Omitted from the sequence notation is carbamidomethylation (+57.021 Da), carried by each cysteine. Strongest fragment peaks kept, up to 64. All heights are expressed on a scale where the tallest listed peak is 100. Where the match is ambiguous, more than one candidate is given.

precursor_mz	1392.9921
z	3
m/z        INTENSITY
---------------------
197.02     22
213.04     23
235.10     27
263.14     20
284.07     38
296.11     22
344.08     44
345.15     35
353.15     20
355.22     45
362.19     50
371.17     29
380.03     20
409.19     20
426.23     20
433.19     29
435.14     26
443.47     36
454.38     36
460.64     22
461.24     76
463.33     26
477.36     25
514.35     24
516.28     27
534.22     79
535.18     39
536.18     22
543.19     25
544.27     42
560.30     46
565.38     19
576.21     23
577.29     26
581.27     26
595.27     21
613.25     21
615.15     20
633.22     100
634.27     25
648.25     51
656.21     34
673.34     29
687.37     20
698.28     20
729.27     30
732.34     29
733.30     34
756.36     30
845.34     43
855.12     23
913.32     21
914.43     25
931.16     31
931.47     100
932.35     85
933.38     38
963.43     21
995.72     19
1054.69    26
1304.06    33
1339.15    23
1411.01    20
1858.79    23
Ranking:
- GDPTYVVIEGEQTLAEYGLNAVCTHLGCVVPWNGSENK [90%]
PTMs: only the fixed ones | Chemical formula: C182H278N48O61S2 | Theoretical neutral mass: 4175.9568 Da | Error: -0.6 ppm | Backbone bonds with an ion: 8 of 37 | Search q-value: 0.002 | Species: Trichodesmium erythraeum | Neutral mass: 4175.954 Da
What each peak is: {"y4": 477.36, "y6": 648.25, "y8": 931.47, "y10++": 565.38, "b4": 371.17, "b6": 633.22, "b7": 732.34, "b8": 845.34, "y8-H2O": 913.32, "y8-NH3": 914.43, "b4-H2O": 353.15, "b6-H2O": 615.15, "y5 or b5": 534.22, "b6 13C": 634.27}

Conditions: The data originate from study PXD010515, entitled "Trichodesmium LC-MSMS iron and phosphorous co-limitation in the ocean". organism=Trichodesmium erythraeum IMS101. Digestion protease: trypsin. MS used: Orbitrap Fusion. Fragment tolerance: 0.5 m/z.